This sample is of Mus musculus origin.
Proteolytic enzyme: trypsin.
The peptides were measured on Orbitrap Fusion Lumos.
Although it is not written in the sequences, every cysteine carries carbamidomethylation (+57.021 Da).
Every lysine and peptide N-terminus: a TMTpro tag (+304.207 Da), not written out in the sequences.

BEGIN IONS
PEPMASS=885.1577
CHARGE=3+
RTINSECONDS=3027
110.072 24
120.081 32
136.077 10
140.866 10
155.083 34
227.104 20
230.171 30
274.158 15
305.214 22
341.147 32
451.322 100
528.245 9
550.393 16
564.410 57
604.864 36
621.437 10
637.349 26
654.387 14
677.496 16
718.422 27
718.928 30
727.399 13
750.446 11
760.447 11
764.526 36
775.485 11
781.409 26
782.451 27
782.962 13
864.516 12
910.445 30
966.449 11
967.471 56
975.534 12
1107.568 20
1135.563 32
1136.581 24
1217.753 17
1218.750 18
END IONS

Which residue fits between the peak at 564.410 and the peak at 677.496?
The step is 113.086; leucine or isoleucine (L/I) has residue mass 113.084 and matches it.

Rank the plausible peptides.
GSSTGSEGPAPGFPENLSLLK [0.90]

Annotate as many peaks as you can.
y1 451.322, y2 564.410, y3 677.496, y4 764.526, y8 1217.753, b4 637.349, b6 781.409, b7 910.445, b8 967.471, b10 1135.563, a10 1107.568, int. GP 155.083, int. PE 227.104, int. PEN 341.147, Imm-F 120.081, intact tag 305.214, y8 iso1 1218.750

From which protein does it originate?
2-aminoethanethiol dioxygenase (Ado, Q6PDY2), residues 23 to 43.

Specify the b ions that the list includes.
b4, b6, b7, b8 and b10.